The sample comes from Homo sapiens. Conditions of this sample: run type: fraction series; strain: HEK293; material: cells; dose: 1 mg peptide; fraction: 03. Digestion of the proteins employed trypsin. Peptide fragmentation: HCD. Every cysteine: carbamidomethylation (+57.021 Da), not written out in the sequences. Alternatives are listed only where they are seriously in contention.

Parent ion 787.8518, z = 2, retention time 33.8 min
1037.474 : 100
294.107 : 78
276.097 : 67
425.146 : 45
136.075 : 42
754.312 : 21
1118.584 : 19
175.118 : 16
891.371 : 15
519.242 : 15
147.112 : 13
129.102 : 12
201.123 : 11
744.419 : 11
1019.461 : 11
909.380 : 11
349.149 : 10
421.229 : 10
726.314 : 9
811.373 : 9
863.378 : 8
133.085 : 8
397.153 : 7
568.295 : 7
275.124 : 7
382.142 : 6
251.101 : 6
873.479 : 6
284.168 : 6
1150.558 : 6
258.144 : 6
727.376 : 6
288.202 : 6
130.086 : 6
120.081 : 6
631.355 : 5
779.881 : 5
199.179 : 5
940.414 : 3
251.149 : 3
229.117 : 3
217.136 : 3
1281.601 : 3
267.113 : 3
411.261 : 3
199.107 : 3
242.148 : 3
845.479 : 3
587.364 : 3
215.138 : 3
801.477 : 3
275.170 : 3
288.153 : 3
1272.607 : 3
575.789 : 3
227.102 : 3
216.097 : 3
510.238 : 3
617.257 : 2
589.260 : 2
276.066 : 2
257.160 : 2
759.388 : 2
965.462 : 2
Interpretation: (carb)-SYMIPENEFHHK
Conf.: 99%
Molecular formula: C70H99N19O21S; Explained intensity: 69%; Bonds covered: 9 of 11; Species: Homo sapiens; Measured neutral mass: 1573.689 Da; Order taken from the database: S1-Y2, N7-E8
Fragment assignments: y8 1037.474, b2 294.107, b2-H2O 276.097, b3 425.146, imm. Y 136.075, int(PENEFH) 754.312, y8²⁺ 519.242, y1 147.112, y1-H2O 129.102, y8-H2O 1019.461, y3 421.229, y6 811.373, a3 397.153, y4 568.295, int(HH) 275.124, y2 284.168, y9 1150.558, y1-NH3 130.086, imm. F 120.081, y7 940.414, y10 1281.601, int(PE-CO) 199.107, y9²⁺ 575.789, int(PE) 227.102, y8-H2O²⁺ 510.238, int(PENEF) 617.257